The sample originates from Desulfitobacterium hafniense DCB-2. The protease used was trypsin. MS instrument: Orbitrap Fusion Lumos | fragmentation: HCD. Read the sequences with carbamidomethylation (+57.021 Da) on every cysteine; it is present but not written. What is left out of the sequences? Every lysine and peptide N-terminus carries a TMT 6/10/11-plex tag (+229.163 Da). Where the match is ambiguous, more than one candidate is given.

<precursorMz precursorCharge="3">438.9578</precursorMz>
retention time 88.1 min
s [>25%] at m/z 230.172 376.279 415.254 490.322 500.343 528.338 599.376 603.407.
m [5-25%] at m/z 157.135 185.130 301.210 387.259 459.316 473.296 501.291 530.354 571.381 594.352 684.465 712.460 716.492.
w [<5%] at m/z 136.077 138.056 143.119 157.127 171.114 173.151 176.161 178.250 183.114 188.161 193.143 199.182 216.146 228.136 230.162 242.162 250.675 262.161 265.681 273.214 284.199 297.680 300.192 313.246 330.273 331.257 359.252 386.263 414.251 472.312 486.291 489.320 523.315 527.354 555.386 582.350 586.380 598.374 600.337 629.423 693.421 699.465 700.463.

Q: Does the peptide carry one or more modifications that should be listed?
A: None to report.

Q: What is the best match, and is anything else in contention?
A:
1. ANIALLNK	near certain, 99%

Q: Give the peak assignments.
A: b4 at 599.376; b3 at 528.338; b2 at 415.254; y2 at 490.322; a3 at 500.343; whole tag at 230.172; y1 at 376.279; y3 at 603.407; b5 at 712.460; y2-NH3 at 473.296; b1 at 301.210; y4 at 716.492; a4 at 571.381; IA internal at 185.130; a2 at 387.259; IA-CO internal at 157.135; a5 at 684.465; a1 at 273.214; y3-NH3 at 586.380; NI internal at 228.136; b4-NH3 at 582.350; y4-NH3 at 699.465; y2-H2O at 472.312; y1-NH3 at 359.252

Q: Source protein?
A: Inner-membrane translocator (Dhaf_4552, B8FWQ5), residues 109 to 116.